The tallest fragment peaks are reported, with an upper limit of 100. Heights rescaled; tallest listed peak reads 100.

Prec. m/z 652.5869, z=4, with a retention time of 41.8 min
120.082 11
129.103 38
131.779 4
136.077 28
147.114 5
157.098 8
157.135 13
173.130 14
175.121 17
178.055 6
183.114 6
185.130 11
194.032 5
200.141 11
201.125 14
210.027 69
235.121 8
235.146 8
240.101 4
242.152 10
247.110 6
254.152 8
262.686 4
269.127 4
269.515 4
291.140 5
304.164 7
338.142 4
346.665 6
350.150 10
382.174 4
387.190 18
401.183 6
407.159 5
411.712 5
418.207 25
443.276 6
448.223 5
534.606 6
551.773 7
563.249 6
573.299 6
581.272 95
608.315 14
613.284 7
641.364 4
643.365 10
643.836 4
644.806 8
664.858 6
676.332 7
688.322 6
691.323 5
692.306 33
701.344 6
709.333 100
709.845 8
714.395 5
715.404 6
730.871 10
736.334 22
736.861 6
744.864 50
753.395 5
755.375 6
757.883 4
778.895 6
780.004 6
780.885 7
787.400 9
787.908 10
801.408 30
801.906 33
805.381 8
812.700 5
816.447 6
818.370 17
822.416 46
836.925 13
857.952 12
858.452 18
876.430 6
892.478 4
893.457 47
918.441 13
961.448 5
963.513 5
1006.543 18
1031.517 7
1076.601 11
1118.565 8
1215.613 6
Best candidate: LSADPHDPQKEQAAILALQYNER
Estimated confidence: 99%
Monoisotopic mass: 2606.3089 Da | Cleavages seen: 13 of 22 | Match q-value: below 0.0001 | Protein match: Trafficking protein particle complex subunit 11 (LOC113505279, A0A7E5WSD9) | Neutral mass: 2606.318 Da
Assigned peaks: 175.121 (y1); 304.164 (y2); 418.207 (y3); 581.272 (y4); 291.140 (y4 2+); 709.333 (y5); 822.416 (y6); 411.712 (y6 2+); 893.457 (y7); 1006.543 (y8); 201.125 (b2); 387.190 (b4); 736.334 (b7); 961.448 (b9); 744.864 (b14 2+); 801.408 (b15 2+); 534.606 (b15 3+); 857.952 (b16 2+); 401.183 (y3-NH3); 691.323 (y5-H2O); 692.306 (y5-NH3); 876.430 (y7-NH3); 183.114 (b2-H2O); 254.152 (b3-H2O); 173.130 (a2); 157.135 (AI-CO internal); 185.130 (AI internal); 235.121 (PH internal); 242.152 (LQ internal); 350.150 (DPH internal); 407.159 (YNE internal); 136.077 (Imm-Y); 801.906 (b15 2+ 13C); 858.452 (b16 2+ 13C)

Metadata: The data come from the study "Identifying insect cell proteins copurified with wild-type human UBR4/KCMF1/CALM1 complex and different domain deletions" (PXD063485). Species sampled: Trichoplusia ni. The sample: strain: High Five cells; material: purified recombinant human UBR4/KCMF1/CALM1 complex with copurified insect proteins; extract: HisTrap affinity and size-exclusion purification. Peptides were produced with trypsin as the protease. Acquisition: HCD on Orbitrap Exploris 480.